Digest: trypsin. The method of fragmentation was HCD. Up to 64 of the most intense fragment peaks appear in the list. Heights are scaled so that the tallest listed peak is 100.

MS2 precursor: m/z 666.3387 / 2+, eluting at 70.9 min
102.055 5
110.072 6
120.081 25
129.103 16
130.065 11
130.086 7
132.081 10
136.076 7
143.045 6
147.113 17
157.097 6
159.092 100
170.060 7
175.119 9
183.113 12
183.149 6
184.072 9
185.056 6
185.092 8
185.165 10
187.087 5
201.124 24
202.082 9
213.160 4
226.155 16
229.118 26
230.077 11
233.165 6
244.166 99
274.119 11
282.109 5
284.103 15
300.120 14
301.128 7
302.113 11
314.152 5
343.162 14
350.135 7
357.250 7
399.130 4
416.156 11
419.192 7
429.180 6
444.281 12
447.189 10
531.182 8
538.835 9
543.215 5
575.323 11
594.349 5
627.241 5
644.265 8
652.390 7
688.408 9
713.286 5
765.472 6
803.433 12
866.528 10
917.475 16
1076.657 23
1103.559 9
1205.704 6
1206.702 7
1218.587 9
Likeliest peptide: IDWNDLMSIPK, probability 0.99
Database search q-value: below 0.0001 | Measured neutral mass: 1330.663 Da
Matched peaks:
147.113 y1
244.166 y2
357.250 y3
444.281 y4
575.323 y5
688.408 y6
803.433 y7
917.475 y8
1103.559 y9
1218.587 y10
229.118 b2
644.265 b5
129.103 y1-H2O
130.086 y1-NH3
226.155 y2-H2O
627.241 b5-NH3
201.124 a2
274.119 DW-CO internal
301.128 WN internal
302.113 DW internal
343.162 NDL internal
416.156 DWN internal
447.189 DLMS internal
531.182 DWND internal
159.092 imm. W
Probably mixed in: NDPSDFIEPLTLNHILR (3+, m/z 665.35): y1 175.119, b2 230.077, y5 652.390, y6 765.472, y9 1076.657, y10 1205.704